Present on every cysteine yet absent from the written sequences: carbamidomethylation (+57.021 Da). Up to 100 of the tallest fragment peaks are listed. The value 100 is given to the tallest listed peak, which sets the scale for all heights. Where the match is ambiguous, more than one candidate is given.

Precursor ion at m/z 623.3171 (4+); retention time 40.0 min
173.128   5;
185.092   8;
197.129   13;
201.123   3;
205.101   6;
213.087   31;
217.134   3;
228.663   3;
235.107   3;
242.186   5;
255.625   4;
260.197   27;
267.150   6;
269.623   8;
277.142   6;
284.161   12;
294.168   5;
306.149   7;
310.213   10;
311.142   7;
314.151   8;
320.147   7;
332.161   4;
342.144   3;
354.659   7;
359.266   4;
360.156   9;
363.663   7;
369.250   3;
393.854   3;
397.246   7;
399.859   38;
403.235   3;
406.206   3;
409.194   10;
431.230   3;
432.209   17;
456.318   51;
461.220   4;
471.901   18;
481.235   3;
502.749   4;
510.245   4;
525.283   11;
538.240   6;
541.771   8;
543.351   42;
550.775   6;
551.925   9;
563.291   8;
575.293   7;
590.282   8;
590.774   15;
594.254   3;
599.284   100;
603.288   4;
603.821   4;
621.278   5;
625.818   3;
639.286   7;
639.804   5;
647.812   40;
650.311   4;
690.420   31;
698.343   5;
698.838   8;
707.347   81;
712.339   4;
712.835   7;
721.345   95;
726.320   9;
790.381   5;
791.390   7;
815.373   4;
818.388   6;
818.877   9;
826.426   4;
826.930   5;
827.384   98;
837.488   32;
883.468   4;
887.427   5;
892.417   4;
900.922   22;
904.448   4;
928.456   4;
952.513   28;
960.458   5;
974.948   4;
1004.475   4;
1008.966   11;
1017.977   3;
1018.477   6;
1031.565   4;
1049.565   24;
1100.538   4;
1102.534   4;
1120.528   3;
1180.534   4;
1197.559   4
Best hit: HRDETSLSRDPFPDFFSPVLK, very strong
Mods: none; Formula: C113H168N30O34; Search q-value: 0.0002; Residues whose order the peaks leave open: H1-R2, S8-R9, L20-K21
Explained peaks: b10²⁺ 599.284, b14²⁺ 827.384, b12²⁺ 721.345, y4 456.318, y5 543.351, b11²⁺ 647.812, b10³⁺ 399.859, y7 837.488, internal-DP 213.087, y6 690.420, y8 952.513, y2 260.197, y9 1049.565, b15²⁺ 900.922, b11³⁺ 432.209, b10-NH3²⁺ 590.774, internal-PV 197.129, internal-SPV 284.161, b17-H2O²⁺ 1008.966, y9²⁺ 525.283, internal-PVL 310.213, b3 409.194, b14³⁺ 551.925, internal-DPF 360.156, b14-NH3²⁺ 818.877, b6 726.320, internal-FSP-H2O 314.151, b10-H2O²⁺ 590.282, internal-SP 185.092, b9²⁺ 541.771, b4²⁺ 269.623, internal-SPVL 397.246, b12-NH3²⁺ 712.835, b5-H2O²⁺ 311.142, b6²⁺ 363.663, b5 639.286, b6-H2O²⁺ 354.659, b5²⁺ 320.147, b2-NH3 277.142, b3²⁺ 205.101, b17²⁺ M+1 1018.477, b4 538.240, b14-H2O²⁺ 818.388, b2 294.168, y2-H2O 242.186, internal-SL-CO 173.128, y14²⁺ M+1 826.930, b5-H2O 621.278, b10-NH3 1180.534, b10 1197.559, y14²⁺ 826.426, internal-FSP 332.161, a4 510.245, y3 359.266, b12-H2O²⁺ 712.339, y9-H2O 1031.565, internal-FS 235.107, b17²⁺ 1017.977, b12³⁺ 481.235, internal-PDFFS 594.254, y4²⁺ 228.663, internal-SL 201.123, internal-FSPV 431.230

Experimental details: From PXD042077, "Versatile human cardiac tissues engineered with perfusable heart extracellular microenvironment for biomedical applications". Species sampled: Sus scrofa domesticus. Sample conditions: material: decellularized heart extracellular matrix hydrogel. The enzyme used for digestion was trypsin. Acquisition details: instrument Q Exactive HF, fragmentation HCD.